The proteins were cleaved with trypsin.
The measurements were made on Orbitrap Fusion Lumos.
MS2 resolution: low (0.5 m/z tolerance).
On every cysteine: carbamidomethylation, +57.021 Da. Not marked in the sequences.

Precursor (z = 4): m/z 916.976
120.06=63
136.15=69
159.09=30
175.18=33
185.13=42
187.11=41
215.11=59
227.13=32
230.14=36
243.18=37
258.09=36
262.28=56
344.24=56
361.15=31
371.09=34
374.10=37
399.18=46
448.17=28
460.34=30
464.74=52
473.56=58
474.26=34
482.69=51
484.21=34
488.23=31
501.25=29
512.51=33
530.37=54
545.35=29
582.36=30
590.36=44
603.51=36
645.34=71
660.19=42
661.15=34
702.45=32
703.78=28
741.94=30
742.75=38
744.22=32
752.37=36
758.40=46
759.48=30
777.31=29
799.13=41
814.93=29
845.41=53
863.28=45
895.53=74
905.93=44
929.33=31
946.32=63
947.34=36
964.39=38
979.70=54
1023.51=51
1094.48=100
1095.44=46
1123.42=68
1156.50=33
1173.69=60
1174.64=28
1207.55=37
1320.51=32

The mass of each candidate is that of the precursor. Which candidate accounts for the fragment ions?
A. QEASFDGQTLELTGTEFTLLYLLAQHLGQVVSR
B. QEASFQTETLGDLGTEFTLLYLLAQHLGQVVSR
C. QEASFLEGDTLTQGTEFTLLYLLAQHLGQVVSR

A: QEASFDGQTLELTGTEFTLLYLLAQHLGQVVSR. b and y ion matches: 23 for A, 20 for B and 21 for C.

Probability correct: 99%
Peak assignments: imm F at 120.06, imm Y at 136.15, y1 at 175.18, a2 at 230.14, b2 at 258.09, y3 at 361.15, y8²⁺ at 448.17, y4 at 460.34, y6 at 645.34, y7 at 758.40, y22-NH3³⁺ or y22-H2O³⁺ at 814.93, b8 at 863.28, y8 at 895.53, y16²⁺ at 905.93, b9-H2O at 946.32, b9-H2O isotope at 947.34, b9 at 964.39, y17²⁺ at 979.70, y9 at 1023.51, y10 or y19²⁺ at 1094.48, y20²⁺ at 1123.42, y21²⁺ at 1173.69, y11 at 1207.55